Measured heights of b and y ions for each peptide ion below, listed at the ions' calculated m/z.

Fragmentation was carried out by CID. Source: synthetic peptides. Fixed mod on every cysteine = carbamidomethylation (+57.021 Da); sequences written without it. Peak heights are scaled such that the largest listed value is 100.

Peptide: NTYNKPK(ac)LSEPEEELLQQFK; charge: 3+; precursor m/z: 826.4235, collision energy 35
294.181[7.0%] <y2+>
379.161[6.0%] <b3+>
388.737[1.0%] <y6++>
422.240[17.0%] <y3+>
493.204[4.0%] <b4+>
501.274[1.0%] <b8++>
517.779[2.0%] <y8++>
544.790[1.0%] <b9++>
550.298[37.0%] <y4+>
582.301[2.0%] <y9++>
609.312[14.0%] <b10++>
630.827[70.0%] <y10++>
657.838[3.0%] <b11++>
663.382[70.0%] <y5+>
695.348[7.0%] <y11++>
718.352[1.0%] <b6+>
722.359[6.0%] <b12++>
738.864[3.0%] <y12++>
776.466[25.0%] <y6+>
786.881[21.0%] <b13++>
795.406[6.0%] <y13++>
851.402[29.0%] <b14++>
888.457[4.0%] <b7+>
905.509[21.0%] <y7+>
907.944[100.0%] <b15++>
964.486[44.0%] <b16++>
993.033[19.0%] <y16++>
1001.541[5.0%] <b8+>
1028.515[36.0%] <b17++>
1034.552[17.0%] <y8+>
1050.055[69.0%] <y17++>
1088.573[6.0%] <b9+>
1092.545[23.0%] <b18++>
1131.586[75.0%] <y18++>
1163.594[4.0%] <y9+>
1166.079[41.0%] <b19++>
1182.110[1.0%] <y19++>
1217.616[51.0%] <b10+>
1260.647[31.0%] <y10+>
1389.690[3.0%] <y11+>
1443.711[2.0%] <b12+>
1476.722[2.0%] <y12+>

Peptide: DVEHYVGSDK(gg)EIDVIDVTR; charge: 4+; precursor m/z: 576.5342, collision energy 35
215.103[4.0%] <b2+>
245.635[2.0%] <y4++>
276.167[6.0%] <y2+>
302.177[18.0%] <y5++>
351.711[5.0%] <y6++>
372.172[4.0%] <b6++>
375.235[19.0%] <y3+>
400.682[2.0%] <b7++>
409.224[4.0%] <y7++>
444.198[3.0%] <b8++>
465.766[2.0%] <y8++>
472.916[2.0%] <y11+++>
481.204[4.0%] <b4+>
490.262[100.0%] <y4+>
496.232[2.0%] <b12+++>
501.712[3.0%] <b9++>
501.926[3.0%] <y12+++>
520.934[3.0%] <y13+++>
530.288[4.0%] <y9++>
534.574[17.0%] <b13+++>
553.956[3.0%] <y14+++>
567.597[32.0%] <b14+++>
603.346[30.0%] <y5+>
605.292[22.0%] <b15+++>
608.311[1.0%] <y15+++>
622.781[6.0%] <b10++>
643.634[7.0%] <b16+++>
644.267[5.0%] <b5+>
651.357[5.0%] <y10++>
653.997[2.0%] <y16+++>
676.657[3.0%] <b17+++>
687.302[9.0%] <b11++>
697.011[28.0%] <y17+++>
702.414[6.0%] <y6+>
708.870[7.0%] <y11++>
710.339[5.0%] <b18+++>
730.034[19.0%] <y18+++>
743.336[16.0%] <b6+>
752.386[3.0%] <y12++>
780.897[8.0%] <y13++>
800.357[4.0%] <b7+>
801.358[28.0%] <b13++>
817.441[2.0%] <y7+>
850.892[72.0%] <b14++>
887.389[3.0%] <b8+>
907.434[4.0%] <b15++>
964.947[7.0%] <b16++>

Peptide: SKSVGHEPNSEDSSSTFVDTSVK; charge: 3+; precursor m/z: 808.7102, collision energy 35
246.181[2.1%] <y2+>
298.661[2.1%] <b6++>
324.682[4.2%] <y6++>
333.213[6.2%] <y3+>
363.182[2.1%] <b7++>
398.216[4.2%] <y7++>
402.235[6.2%] <b4+>
434.261[37.5%] <y4+>
448.740[2.1%] <y8++>
459.256[6.2%] <b5+>
468.730[6.2%] <b9++>
492.256[6.2%] <y9++>
512.246[12.5%] <b10++>
535.772[6.2%] <y10++>
549.288[41.7%] <y5+>
576.768[33.3%] <b11++>
579.288[6.2%] <y11++>
596.315[25.0%] <b6+>
634.281[100.0%] <b12++>
636.801[6.2%] <y12++>
648.356[68.8%] <y6+>
677.797[37.5%] <b13++>
701.323[8.3%] <y13++>
721.313[89.6%] <b14++>
725.358[70.8%] <b7+>
744.839[10.4%] <y14++>
764.829[47.9%] <b15++>
795.425[81.2%] <y7+>
815.353[4.2%] <b16++>
822.410[6.2%] <b8+>
850.386[72.9%] <y16++>
888.887[22.9%] <b17++>
896.472[77.1%] <y8+>
914.908[6.2%] <y17++>
936.453[12.5%] <b9+>
938.421[50.0%] <b18++>
983.504[87.5%] <y9+>
995.935[62.5%] <b19++>
1011.948[8.3%] <y19++>
1023.485[8.3%] <b10+>
1046.459[14.6%] <b20++>
1061.482[16.7%] <y20++>
1070.536[52.1%] <y10+>
1089.975[6.2%] <b21++>
1104.998[72.9%] <y21++>
1139.509[25.0%] <b22++>
1152.528[10.4%] <b11+>
1157.568[45.8%] <y11+>
1267.555[8.3%] <b12+>
1272.595[29.2%] <y12+>
1354.587[2.1%] <b13+>
1401.638[4.2%] <y13+>
1488.670[6.2%] <y14+>

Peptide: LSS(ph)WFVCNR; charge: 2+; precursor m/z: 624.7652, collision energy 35
201.123[5.0%] <b2+>
274.634[1.0%] <y4++>
289.162[11.0%] <y2+>
348.168[1.0%] <y5++>
368.122[7.0%] <b3+>
441.208[7.0%] <y6++>
449.193[100.0%] <y3+>
524.707[4.0%] <y7++>
548.261[84.0%] <y4+>
554.201[2.0%] <b4+>
568.223[9.0%] <y8++>
695.329[76.0%] <y5+>
701.269[5.0%] <b5+>
800.338[3.0%] <b6+>
881.409[25.0%] <y6+>
960.369[2.0%] <b7+>
1048.407[13.0%] <y7+>
1074.411[1.0%] <b8+>
1135.439[2.0%] <y8+>

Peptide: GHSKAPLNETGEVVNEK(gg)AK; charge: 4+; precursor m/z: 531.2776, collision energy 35
195.088[1.0%] <b2+>
218.150[2.0%] <y2+>
352.190[6.0%] <y5++>
401.725[8.0%] <y6++>
407.867[1.0%] <b12+++>
440.890[2.0%] <b13+++>
451.259[4.0%] <y7++>
460.288[9.0%] <y3+>
467.741[1.0%] <b9++>
473.912[4.0%] <b14+++>
481.252[1.0%] <b5+>
511.927[3.0%] <b15+++>
518.265[5.0%] <b10++>
546.775[2.0%] <b11++>
554.941[5.0%] <b16+++>
589.330[8.0%] <y4+>
594.815[1.0%] <y10++>
611.297[52.0%] <b12++>
635.654[3.0%] <b17+++>
643.341[9.0%] <y17+++>
659.336[4.0%] <y11++>
660.831[100.0%] <b13++>
703.373[34.0%] <y5+>
710.365[11.0%] <b14++>
767.386[4.0%] <b15++>
802.442[4.0%] <y6+>
831.908[2.0%] <b16++>

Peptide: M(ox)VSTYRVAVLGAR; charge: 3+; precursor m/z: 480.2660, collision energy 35
175.119[5.0%] <y1+>
208.634[1.0%] <y4++>
246.156[2.0%] <y2+>
247.111[10.0%] <b2+>
258.169[2.0%] <y5++>
303.178[15.0%] <y3+>
334.143[3.0%] <b3+>
343.221[2.0%] <y7++>
377.681[2.0%] <b6++>
416.262[15.0%] <y4+>
421.272[3.0%] <y8++>
427.215[9.0%] <b7++>
435.191[4.0%] <b4+>
462.734[26.0%] <b8++>
502.804[5.0%] <y9++>
512.268[8.0%] <b9++>
515.330[11.0%] <y5+>
553.327[11.0%] <y10++>
568.810[5.0%] <b10++>
586.367[5.0%] <y6+>
596.844[100.0%] <y11++>
598.254[18.0%] <b5+>
632.840[4.0%] <b12++>
646.378[9.0%] <y12++>
685.436[2.0%] <y7+>
924.461[2.0%] <b8+>
1023.529[1.0%] <b9+>

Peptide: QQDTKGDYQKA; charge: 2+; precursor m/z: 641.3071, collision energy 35
218.150[14.9%] <y2+>
257.124[2.7%] <b2+>
346.208[2.7%] <y3+>
372.151[6.8%] <b3+>
455.735[63.5%] <y8++>
468.707[2.7%] <b8++>
473.199[4.1%] <b4+>
509.272[59.5%] <y4+>
513.249[10.8%] <y9++>
532.736[5.4%] <b9++>
577.278[8.1%] <y10++>
596.783[100.0%] <b10++>
601.294[9.5%] <b5+>
624.299[71.6%] <y5+>
658.315[2.7%] <b6+>
681.320[45.9%] <y6+>
773.342[20.3%] <b7+>
809.415[12.2%] <y7+>
910.463[29.7%] <y8+>
936.406[12.2%] <b8+>
1025.490[29.7%] <y9+>
1064.464[13.5%] <b9+>

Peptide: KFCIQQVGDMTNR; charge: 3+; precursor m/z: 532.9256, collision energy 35
175.119[6.0%] <y1+>
261.129[3.0%] <y4++>
276.171[3.0%] <b2+>
289.162[6.0%] <y2+>
318.642[4.0%] <y5++>
339.176[9.0%] <b5++>
347.153[8.0%] <y6++>
390.210[19.0%] <y3+>
396.687[9.0%] <y7++>
403.205[25.0%] <b6++>
436.201[9.0%] <b3+>
452.739[55.0%] <b7++>
460.716[12.0%] <y8++>
481.250[10.0%] <b8++>
521.250[100.0%] <y4+>
524.746[15.0%] <y9++>
538.763[5.0%] <b9++>
549.285[14.0%] <b4+>
581.288[5.0%] <y10++>
604.284[12.0%] <b10++>
636.277[22.0%] <y5+>
654.807[29.0%] <b11++>
661.303[6.0%] <y11++>
677.344[32.0%] <b5+>
693.298[93.0%] <y6+>
711.829[3.0%] <b12++>
734.837[28.0%] <y12++>
792.367[11.0%] <y7+>
805.403[26.0%] <b6+>
904.471[7.0%] <b7+>
920.425[2.0%] <y8+>
961.492[2.0%] <b8+>
1076.519[1.0%] <b9+>

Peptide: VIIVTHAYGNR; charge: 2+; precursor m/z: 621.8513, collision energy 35
213.160[16.7%] <b2+>
289.162[2.2%] <y2+>
326.244[17.8%] <b3+>
332.213[1.1%] <b6++>
346.183[10.0%] <y3+>
359.175[7.8%] <y6++>
367.732[1.1%] <b7++>
409.699[15.6%] <y7++>
425.312[8.9%] <b4+>
449.263[1.1%] <b8++>
459.233[18.9%] <y8++>
477.774[2.2%] <b9++>
509.247[26.7%] <y4+>
515.775[100.0%] <y9++>
526.360[6.7%] <b5+>
534.795[3.3%] <b10++>
572.317[20.0%] <y10++>
580.284[36.7%] <y5+>
663.419[7.8%] <b6+>
717.343[47.8%] <y6+>
734.456[15.6%] <b7+>
818.390[83.3%] <y7+>
897.519[10.0%] <b8+>
917.459[37.8%] <y8+>
954.541[2.2%] <b9+>
1030.543[27.8%] <y9+>
1068.584[3.3%] <b10+>

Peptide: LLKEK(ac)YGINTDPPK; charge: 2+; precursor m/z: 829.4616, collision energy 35
244.166[3.0%] <y2+>
341.218[72.0%] <y3+>
355.270[1.0%] <b3+>
437.755[1.0%] <b7++>
456.245[2.0%] <y4+>
484.313[4.0%] <b4+>
557.293[2.0%] <y5+>
601.843[13.0%] <b10++>
654.419[9.0%] <b5+>
671.336[7.0%] <y6+>
707.882[2.0%] <b12++>
716.378[25.0%] <y12++>
772.920[3.0%] <y13++>
784.420[3.0%] <y7+>
817.482[10.0%] <b6+>
841.441[10.0%] <y8+>
874.503[2.0%] <b7+>
987.587[7.0%] <b8+>
1004.505[14.0%] <y9+>
1101.630[3.0%] <b9+>
1174.610[8.0%] <y10+>
1202.678[15.0%] <b10+>
1303.653[9.0%] <y11+>
1317.705[100.0%] <b11+>
1431.748[1.0%] <y12+>